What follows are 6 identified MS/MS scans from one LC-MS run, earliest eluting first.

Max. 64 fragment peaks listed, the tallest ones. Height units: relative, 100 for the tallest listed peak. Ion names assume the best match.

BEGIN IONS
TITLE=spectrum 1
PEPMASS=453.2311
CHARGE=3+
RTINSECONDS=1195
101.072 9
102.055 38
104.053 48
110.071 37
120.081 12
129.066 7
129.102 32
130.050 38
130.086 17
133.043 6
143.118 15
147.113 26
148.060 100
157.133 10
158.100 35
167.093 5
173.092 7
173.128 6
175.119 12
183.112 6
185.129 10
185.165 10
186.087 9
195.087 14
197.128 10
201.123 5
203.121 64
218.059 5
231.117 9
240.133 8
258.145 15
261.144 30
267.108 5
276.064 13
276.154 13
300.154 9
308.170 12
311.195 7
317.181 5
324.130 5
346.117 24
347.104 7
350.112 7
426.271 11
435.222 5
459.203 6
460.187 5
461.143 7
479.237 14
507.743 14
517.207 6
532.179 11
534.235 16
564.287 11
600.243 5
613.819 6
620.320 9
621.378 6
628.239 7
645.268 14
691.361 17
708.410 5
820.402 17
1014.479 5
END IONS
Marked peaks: 203.121 (a2); 104.053 (imm M); 102.055 (imm E); 110.071 (imm H); 129.102 (y1-H2O); 147.113 (y1); 130.086 (y1-NH3); 820.402 (y8); 691.361 (y7); 258.145 (y2-H2O); 507.743 (y10++); 479.237 (y9++); 276.154 (y2); 308.170 (int. LGH); 564.287 (y11++); 231.117 (b2); 620.320 (y6); 613.819 (y12++); 324.130 (int. GHE); 1014.479 (y10)
Hits:
1. MVLGHEASGTVEK (99%)
Error: +0.5 ppm
Intensity explained: 43%

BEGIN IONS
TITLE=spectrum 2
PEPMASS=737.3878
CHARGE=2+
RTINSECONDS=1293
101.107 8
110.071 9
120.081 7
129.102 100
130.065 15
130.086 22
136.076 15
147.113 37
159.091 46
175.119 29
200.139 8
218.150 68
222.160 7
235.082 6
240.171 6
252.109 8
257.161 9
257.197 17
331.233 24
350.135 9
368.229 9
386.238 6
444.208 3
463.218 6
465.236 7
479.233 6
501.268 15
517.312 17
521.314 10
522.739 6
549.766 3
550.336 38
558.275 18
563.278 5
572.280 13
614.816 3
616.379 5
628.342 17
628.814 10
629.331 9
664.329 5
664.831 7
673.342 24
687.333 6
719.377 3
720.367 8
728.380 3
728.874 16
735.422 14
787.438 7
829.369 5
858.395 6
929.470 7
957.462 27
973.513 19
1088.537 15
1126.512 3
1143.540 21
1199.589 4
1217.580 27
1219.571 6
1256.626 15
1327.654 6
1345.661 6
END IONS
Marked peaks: 129.102 (y1-H2O); 218.150 (y2); 159.091 (imm W); 147.113 (y1); 1217.580 (y11); 957.462 (b9); 331.233 (y3); 673.342 (y12++); 130.086 (y1-NH3); 1143.540 (b10); 973.513 (y9); 257.197 (b2); 517.312 (y4); 728.874 (precursor-NH3++); 1088.537 (y10); 1256.626 (b11); 501.268 (b4); 572.280 (b10++); 628.814 (b11++); 368.229 (b3-H2O); 200.139 (y2-H2O); 101.107 (a1); 787.438 (y7); 664.831 (y12-NH3++); 929.470 (a9); 240.171 (b2-NH3); 1327.654 (b12); 386.238 (b3); 1345.661 (y12); 687.333 (b6); 858.395 (b8); 479.233 (b9++); 563.278 (b10-H2O++); 616.379 (y5); 664.329 (b12++); 1199.589 (y11-H2O); 1126.512 (b10-NH3); 728.380 (precursor-H2O++)
Hits:
1. KKEDGEGNVWIAK (99%)
Error: -0.9 ppm
Intensity explained: 70%

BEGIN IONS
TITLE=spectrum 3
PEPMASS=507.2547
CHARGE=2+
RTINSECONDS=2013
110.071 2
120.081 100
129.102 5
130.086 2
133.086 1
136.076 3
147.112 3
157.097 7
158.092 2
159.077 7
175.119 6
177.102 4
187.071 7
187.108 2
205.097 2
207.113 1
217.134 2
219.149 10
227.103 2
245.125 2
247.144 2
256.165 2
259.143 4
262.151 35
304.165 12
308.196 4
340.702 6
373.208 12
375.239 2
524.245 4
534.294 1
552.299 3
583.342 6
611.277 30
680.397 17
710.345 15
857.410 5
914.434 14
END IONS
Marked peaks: 120.081 (imm F); 262.151 (y2); 611.277 (y5); 710.345 (y6); 914.434 (y8); 304.165 (b3); 219.149 (int. FV-CO); 157.097 (b2); 175.119 (y1); 129.102 (a2); 857.410 (y7); 524.245 (y4); 177.102 (int. GF-CO); 205.097 (int. GF); 158.092 (y1-NH3); 247.144 (int. FV); 245.125 (y2-NH3); 187.108 (int. VS)
Hits:
1. VGFVSFDSR (99%)
Error: -2.9 ppm
Intensity explained: 75%

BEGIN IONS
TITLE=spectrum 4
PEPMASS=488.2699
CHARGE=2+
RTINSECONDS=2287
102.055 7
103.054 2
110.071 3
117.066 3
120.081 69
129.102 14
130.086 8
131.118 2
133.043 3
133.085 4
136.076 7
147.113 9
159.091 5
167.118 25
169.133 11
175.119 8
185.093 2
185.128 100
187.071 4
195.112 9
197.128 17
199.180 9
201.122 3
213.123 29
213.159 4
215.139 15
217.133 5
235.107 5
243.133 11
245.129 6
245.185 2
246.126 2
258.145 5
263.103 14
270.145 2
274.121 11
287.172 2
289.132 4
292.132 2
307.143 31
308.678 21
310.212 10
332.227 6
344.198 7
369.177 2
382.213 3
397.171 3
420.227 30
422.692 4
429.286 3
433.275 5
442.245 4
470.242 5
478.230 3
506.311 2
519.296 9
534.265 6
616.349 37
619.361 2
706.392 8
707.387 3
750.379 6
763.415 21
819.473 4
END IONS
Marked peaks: 185.128 (a2); 120.081 (imm F); 616.349 (y5); 307.143 (y2); 420.227 (y3); 213.123 (b2); 308.678 (y5++); 763.415 (y6); 197.128 (int. PV); 129.102 (y1-H2O); 169.133 (int. PV-CO); 274.121 (int. LC(cam)); 310.212 (int. PVL); 195.112 (b2-H2O); 519.296 (y4); 147.113 (y1); 130.086 (y1-NH3); 344.198 (int. FPV); 245.129 (int. FP); 470.242 (int. PVLC(cam)); 217.133 (int. FP-CO); 289.132 (y2-H2O); 213.159 (int. VL); 382.213 (y6++); 133.043 (imm C(cam)); 246.126 (int. LC(cam)-CO)
Hits:
1. (ac)-GIFPVLC(cam)K (99%)
Error: -0.7 ppm
Intensity explained: 70%

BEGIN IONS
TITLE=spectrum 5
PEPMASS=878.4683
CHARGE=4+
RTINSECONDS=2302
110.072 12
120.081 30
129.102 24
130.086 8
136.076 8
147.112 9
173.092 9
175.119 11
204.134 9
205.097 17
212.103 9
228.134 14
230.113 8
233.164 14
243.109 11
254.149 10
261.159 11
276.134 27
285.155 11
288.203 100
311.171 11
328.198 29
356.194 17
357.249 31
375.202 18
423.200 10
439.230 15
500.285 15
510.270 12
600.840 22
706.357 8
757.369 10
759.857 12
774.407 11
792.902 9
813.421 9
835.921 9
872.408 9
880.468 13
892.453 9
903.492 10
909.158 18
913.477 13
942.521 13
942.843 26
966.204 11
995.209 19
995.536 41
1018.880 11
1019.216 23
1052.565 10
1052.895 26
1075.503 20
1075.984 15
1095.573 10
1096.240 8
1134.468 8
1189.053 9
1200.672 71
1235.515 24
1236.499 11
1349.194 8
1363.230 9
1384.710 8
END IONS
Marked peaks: 288.203 (y2); 1200.672 (y11); 995.536 (y28+++ isotope); 120.081 (imm F); 328.198 (a5); 276.134 (int. GFA); 1052.895 (y30+++ isotope); 1019.216 (y29+++ isotope); 600.840 (y11++); 995.209 (y28+++); 356.194 (b5); 439.230 (b6-H2O); 500.285 (y4); 228.134 (b3); 942.521 (y26+++); 510.270 (b7-H2O); 110.072 (imm H); 1018.880 (y29+++); 175.119 (y1); 285.155 (b4); 1052.565 (y30+++); 212.103 (int. GAT-H2O); 230.113 (int. GAT)
Hits:
1. GGLGATASATGSEGVNLHRPQVHIPSLGFAKPDLR (90%)
Error: -1.4 ppm
Intensity explained: 52%

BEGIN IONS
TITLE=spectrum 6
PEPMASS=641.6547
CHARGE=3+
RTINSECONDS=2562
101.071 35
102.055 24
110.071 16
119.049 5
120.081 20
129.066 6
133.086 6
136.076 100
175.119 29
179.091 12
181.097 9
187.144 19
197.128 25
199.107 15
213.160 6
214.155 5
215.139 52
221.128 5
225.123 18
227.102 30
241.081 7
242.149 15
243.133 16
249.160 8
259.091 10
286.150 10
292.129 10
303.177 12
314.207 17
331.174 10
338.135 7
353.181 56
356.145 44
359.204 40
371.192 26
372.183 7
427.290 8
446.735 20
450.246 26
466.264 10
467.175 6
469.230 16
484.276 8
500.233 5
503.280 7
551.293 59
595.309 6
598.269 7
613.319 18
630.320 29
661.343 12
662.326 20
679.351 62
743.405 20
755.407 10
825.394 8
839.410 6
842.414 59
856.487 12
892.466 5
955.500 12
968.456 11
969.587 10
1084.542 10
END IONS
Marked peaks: 136.076 (imm Y); 679.351 (y5); 842.414 (y6); 551.293 (y4); 353.181 (b3-H2O); 215.139 (a2); 356.145 (int. EPE); 101.071 (imm Q); 227.102 (int. EP); 175.119 (y1); 450.246 (y3); 371.192 (b3); 102.055 (a1); 662.326 (y5-NH3); 120.081 (imm F); 225.123 (b2-H2O); 613.319 (b5); 469.230 (int. LEPE); 243.133 (b2); 199.107 (int. EP-CO); 242.149 (int. LQ); 661.343 (y5-H2O); 955.500 (y7); 303.177 (y2); 968.456 (b8); 292.129 (int. YQ); 259.091 (int. EE); 1084.542 (y8); 466.264 (b4-H2O); 331.174 (y5-H2O++); 286.150 (y2-NH3); 484.276 (b4); 825.394 (y6-NH3); 338.135 (int. EPE-H2O); 241.081 (int. EE-H2O); 595.309 (b5-H2O); 839.410 (b7); 214.155 (int. LQ-CO)
Hits:
1. ELQLEPEELYQTFQR (99%)
Error: +0.1 ppm
Intensity explained: 74%

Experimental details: The sample originates from Homo sapiens. Experimental condition: run type: fraction series; strain: MHCC97H; material: cells; health: hepatocellular carcinoma; method: Q Exactive, data-dependent LC-MS/MS. Spectra were acquired by HCD fragmentation.